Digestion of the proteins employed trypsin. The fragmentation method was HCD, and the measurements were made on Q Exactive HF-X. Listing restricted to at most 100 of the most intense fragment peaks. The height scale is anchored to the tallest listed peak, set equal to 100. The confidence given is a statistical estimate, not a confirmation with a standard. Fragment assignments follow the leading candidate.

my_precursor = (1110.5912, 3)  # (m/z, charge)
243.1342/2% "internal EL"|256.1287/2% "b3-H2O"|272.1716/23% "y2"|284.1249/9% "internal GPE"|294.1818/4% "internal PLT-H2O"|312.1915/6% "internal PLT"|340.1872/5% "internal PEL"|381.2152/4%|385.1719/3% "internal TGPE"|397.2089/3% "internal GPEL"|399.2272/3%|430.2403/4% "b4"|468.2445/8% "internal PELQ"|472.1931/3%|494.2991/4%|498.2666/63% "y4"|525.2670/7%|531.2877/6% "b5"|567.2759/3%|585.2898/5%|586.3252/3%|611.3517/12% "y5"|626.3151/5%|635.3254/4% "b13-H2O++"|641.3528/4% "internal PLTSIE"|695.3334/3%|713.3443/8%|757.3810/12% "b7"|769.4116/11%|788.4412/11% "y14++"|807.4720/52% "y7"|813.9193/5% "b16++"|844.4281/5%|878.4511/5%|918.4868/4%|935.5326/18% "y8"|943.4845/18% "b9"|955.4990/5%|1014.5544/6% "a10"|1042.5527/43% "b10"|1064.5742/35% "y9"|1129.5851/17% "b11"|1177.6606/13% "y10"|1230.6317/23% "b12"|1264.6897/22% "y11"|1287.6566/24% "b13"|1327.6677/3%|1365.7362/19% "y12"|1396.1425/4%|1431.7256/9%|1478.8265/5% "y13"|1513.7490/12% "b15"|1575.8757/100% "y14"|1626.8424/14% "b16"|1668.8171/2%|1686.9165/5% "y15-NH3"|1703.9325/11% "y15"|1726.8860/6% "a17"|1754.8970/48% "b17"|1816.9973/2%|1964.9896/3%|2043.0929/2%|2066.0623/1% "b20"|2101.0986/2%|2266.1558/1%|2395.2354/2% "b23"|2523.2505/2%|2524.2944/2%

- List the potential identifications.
  SSVRTPESVVSTGPELQPLTSIEQPVIPEPR
P(correct): 99%

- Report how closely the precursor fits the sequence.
  With a calculated m/z of 1110.5911, the error comes to +0.1 ppm.